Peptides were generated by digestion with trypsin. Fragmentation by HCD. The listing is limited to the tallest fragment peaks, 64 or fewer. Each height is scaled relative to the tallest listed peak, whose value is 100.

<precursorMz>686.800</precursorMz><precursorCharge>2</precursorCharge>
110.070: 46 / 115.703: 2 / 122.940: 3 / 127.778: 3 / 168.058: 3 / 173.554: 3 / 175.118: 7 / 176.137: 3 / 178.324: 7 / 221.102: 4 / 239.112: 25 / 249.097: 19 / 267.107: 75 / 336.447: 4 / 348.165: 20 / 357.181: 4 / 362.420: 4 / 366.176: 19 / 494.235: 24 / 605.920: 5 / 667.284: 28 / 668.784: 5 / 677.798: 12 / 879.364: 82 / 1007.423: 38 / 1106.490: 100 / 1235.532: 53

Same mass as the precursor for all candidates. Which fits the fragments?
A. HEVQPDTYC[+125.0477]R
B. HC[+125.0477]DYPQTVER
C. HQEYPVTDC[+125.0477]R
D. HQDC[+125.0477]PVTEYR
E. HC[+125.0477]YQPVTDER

Answer: A

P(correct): 0.99
Peak annotations: Imm-H (110.070); y(1) (175.118); a(2) (239.112); b(2)-H2O (249.097); b(2) (267.107); b(3)-H2O (348.165); b(3) (366.176); b(4) (494.235); y(4) (667.284); precursor-H2O²⁺ (677.798); y(6) (879.364); y(7) (1007.423); y(8) (1106.490); y(9) (1235.532)